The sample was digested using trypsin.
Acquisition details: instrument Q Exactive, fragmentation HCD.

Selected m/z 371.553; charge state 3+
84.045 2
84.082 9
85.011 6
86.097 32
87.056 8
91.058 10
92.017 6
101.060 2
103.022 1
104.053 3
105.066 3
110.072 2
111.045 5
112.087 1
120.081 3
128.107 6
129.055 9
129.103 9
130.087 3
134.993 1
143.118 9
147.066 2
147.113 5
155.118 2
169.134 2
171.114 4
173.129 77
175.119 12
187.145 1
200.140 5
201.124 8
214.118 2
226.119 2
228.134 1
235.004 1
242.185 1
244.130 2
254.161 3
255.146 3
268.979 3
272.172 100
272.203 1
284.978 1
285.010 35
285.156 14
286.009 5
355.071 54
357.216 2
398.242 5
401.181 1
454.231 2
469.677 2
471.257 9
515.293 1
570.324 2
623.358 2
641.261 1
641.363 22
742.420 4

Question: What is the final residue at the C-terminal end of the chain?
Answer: R (arginine).

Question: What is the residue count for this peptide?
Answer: Residues: 10.

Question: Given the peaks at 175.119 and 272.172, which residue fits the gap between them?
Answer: Here the gap is 97.053, a match for proline (P) with its residue mass of 97.053.

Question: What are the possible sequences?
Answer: SIAVNIKDPR
Confidence in the match: 95%

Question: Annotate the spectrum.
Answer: 84.082 (K-NH3 immonium) | 86.097 (L/I immonium) | 87.056 (N immonium) | 112.087 (R-NH3 immonium) | 143.118 (internal-AV-CO) | 171.114 (internal-AV) | 173.129 (a2) | 175.119 (y1) | 200.140 (internal-NI-CO) | 201.124 (b2) | 214.118 (internal-VN) | 228.134 (internal-NI) | 242.185 (internal-IK) | 244.130 (internal-KD) | 254.161 (y2-H2O) | 255.146 (y2-NH3) | 272.172 (y2) | 285.156 (internal-AVN) | 357.216 (internal-IKD) | 398.242 (internal-IAVN) | 471.257 (internal-NIKD) | 515.293 (y4) | 742.420 (y6)

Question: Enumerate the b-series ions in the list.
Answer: b2.